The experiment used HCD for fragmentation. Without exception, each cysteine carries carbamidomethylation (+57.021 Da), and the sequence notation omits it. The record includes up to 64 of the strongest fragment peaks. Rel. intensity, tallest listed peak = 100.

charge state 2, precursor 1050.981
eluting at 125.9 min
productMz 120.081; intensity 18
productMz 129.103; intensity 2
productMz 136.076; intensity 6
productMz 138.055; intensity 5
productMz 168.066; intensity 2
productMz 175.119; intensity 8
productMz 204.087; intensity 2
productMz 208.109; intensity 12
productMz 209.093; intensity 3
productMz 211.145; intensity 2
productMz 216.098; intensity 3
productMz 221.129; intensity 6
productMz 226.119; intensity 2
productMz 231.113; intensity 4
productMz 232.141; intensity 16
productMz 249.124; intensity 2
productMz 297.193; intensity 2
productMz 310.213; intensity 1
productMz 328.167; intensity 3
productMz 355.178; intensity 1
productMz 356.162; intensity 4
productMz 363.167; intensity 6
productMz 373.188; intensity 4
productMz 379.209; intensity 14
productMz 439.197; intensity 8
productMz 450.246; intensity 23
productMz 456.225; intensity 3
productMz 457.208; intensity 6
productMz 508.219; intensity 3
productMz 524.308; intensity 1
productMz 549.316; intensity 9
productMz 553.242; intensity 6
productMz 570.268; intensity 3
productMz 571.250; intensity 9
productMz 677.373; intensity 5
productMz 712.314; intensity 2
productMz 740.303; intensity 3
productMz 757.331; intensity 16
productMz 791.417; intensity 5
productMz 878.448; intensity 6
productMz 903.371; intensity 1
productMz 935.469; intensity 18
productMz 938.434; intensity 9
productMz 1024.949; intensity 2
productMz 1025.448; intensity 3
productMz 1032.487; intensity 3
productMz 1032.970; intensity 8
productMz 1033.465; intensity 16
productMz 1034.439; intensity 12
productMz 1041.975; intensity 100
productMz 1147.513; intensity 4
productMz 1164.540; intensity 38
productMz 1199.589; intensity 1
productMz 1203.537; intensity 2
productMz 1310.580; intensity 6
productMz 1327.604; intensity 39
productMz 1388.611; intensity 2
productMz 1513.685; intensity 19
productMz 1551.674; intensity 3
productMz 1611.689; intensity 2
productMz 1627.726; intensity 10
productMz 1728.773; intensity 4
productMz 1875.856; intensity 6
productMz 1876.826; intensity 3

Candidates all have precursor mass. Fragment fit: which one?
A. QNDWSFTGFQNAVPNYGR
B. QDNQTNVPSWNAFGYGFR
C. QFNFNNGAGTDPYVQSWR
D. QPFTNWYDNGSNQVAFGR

Answer: D
The counts of b and y ions that match are 2 for A, 2 for B, 2 for C and 18 for D.

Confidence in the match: very high
Peaks accounted for: parent-H2O²⁺ at 1041.975, y12 at 1327.604, y11 at 1164.540, y4 at 450.246, y13 at 1513.685, imm. F at 120.081, y9 at 935.469, y2 at 232.141, y3 at 379.209, b8-H2O at 1034.439, b2-H2O at 208.109, y14 at 1627.726, y16²⁺ at 938.434, b5-NH3 at 571.250, y5 at 549.316, y1 at 175.119, internal FTN at 363.167, b4-NH3 at 457.208, y8 at 878.448, y16 at 1875.856, y12-NH3 at 1310.580, internal FT-CO at 221.129, imm. Y at 136.076, y7 at 791.417, y6 at 677.373, y15 at 1728.773, internal FT-H2O at 231.113, b3 at 373.188, y11-NH3 at 1147.513, b3-NH3 at 356.162, y10-NH3 at 1032.487, b5-H2O at 570.268, b4-H2O at 456.225, b2-NH3 at 209.093, internal TN at 216.098, b2 at 226.119, internal FT at 249.124, b3-H2O at 355.178